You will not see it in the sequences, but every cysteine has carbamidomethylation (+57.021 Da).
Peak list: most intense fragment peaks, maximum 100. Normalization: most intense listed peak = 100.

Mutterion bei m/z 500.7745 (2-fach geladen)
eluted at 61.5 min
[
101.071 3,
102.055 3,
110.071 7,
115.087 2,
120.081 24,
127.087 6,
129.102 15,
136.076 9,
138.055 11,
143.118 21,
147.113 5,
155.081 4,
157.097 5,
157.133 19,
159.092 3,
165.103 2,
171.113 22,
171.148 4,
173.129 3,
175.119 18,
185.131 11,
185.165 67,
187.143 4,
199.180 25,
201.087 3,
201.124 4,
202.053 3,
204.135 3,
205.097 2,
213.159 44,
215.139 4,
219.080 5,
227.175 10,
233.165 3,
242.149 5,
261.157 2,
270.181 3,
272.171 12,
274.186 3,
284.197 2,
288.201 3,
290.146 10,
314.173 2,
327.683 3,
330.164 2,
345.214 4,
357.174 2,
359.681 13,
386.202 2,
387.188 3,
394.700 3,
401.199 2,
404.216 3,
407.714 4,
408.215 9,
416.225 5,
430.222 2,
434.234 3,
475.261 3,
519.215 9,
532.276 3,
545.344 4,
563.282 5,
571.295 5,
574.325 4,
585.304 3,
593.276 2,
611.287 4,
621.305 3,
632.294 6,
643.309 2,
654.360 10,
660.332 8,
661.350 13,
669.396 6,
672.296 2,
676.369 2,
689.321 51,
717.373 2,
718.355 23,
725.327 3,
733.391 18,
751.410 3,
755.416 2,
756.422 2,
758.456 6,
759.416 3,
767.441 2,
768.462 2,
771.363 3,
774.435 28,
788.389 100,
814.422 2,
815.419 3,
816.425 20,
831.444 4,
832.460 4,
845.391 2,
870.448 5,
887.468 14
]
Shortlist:
1. IVVGLNDDR, probability 99%
Modified residues: none
Theoretical neutral mass: 999.5349 Da
Mass error: -0.5 ppm
Matched intensity: 36%
Bond coverage: 6 of 8
Measured neutral mass: 999.534 Da
Residues the ladder does not order: I1-V2, N6-D7
Peak identities: 175.119 [y1], 290.146 [y2], 519.215 [y4], 632.294 [y5], 689.321 [y6], 788.389 [y7], 394.700 [y7++], 213.159 [b2], 672.296 [y6-NH3], 771.363 [y7-NH3], 185.165 [a2], 270.181 [internal-VGL]
Likely co-fragmented peptide: AM[Oxidation]LAEVDALHASTR (3+), giving 219.080 [b2], 434.234 [y4], 571.295 [y5], 755.416 [y7], 870.448 [y8]

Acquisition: The digestion used trypsin. Setup: Orbitrap Exploris 480, HCD.